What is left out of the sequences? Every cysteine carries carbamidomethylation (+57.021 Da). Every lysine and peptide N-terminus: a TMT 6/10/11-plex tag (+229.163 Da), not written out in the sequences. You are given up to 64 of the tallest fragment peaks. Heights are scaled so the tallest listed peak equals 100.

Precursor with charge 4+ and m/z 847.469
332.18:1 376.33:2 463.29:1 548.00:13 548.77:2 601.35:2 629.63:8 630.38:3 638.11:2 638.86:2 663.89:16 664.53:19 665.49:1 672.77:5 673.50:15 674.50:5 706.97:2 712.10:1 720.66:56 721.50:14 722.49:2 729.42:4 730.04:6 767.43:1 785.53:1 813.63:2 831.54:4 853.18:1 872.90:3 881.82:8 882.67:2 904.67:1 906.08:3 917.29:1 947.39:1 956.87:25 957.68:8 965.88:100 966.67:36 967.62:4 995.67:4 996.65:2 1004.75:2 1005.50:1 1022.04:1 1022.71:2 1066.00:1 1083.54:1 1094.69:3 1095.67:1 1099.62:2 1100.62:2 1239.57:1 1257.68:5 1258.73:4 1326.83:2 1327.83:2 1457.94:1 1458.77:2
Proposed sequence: IEEPSPIVYSLPAPELPEAFFGTPISK - 99%
Modified residues: only the fixed ones | Elemental formula: C155[13C]8H250N30[15N]2O45 | Intensity explained: 62% | Source protein: Protein ELYS (AHCTF1, Q8WYP5) | Protein positions: 1083-1109 | Taxon: Homo sapiens
Peaks accounted for:
332.18 1 unassigned
376.33 2 unassigned
463.29 1 unassigned
548.00 13 b8^2+
548.77 2 unassigned
601.35 2 unassigned
629.63 8 b9^2+
630.38 3 unassigned
638.11 2 unassigned
638.86 2 unassigned
663.89 16 unassigned
664.53 19 unassigned
665.49 1 unassigned
672.77 5 unassigned
673.50 15 y4
674.50 5 y4 13C
706.97 2 unassigned
712.10 1 unassigned
720.66 56 b11-H2O^2+
721.50 14 unassigned
722.49 2 unassigned
729.42 4 b11^2+
730.04 6 unassigned
767.43 1 unassigned
785.53 1 unassigned
813.63 2 unassigned
831.54 4 y6
853.18 1 unassigned
872.90 3 unassigned
881.82 8 y14^2+
882.67 2 unassigned
904.67 1 unassigned
906.08 3 unassigned
917.29 1 unassigned
947.39 1 unassigned
956.87 25 y16-H2O^2+
957.68 8 unassigned
965.88 100 y16^2+
966.67 36 unassigned
967.62 4 unassigned
995.67 4 b7
996.65 2 b7 13C
1004.75 2 unassigned
1005.50 1 unassigned
1022.04 1 unassigned
1022.71 2 unassigned
1066.00 1 unassigned
1083.54 1 unassigned
1094.69 3 b8
1095.67 1 b8 13C
1099.62 2 unassigned
1100.62 2 unassigned
1239.57 1 unassigned
1257.68 5 b9
1258.73 4 b9 13C
1326.83 2 b10-H2O
1327.83 2 b10-H2O 13C
1457.94 1 unassigned
1458.77 2 unassigned

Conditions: Sample: Homo sapiens. Proteins were proteolysed with trypsin. MS/MS on Orbitrap Fusion, fragmentation by CID. Fragments were measured at unit resolution, so match them within 0.5 m/z.